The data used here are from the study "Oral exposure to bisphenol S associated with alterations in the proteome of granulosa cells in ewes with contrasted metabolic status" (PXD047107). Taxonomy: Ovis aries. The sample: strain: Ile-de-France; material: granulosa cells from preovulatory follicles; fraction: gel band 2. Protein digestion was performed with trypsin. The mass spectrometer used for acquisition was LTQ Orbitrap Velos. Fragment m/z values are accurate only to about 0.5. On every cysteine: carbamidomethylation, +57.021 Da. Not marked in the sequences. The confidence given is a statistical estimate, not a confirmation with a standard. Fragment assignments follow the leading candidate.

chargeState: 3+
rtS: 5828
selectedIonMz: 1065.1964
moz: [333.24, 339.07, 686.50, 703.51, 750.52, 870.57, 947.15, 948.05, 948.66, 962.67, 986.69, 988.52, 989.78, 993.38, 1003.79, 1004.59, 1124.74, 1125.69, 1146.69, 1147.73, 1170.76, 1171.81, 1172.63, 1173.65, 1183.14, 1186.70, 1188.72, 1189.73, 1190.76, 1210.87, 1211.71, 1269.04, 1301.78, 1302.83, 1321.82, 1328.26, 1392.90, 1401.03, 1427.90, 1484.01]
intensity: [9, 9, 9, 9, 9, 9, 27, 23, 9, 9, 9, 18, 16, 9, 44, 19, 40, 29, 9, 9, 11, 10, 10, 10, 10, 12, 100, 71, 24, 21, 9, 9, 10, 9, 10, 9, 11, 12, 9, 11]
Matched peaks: nothing assigned
Hits: not identified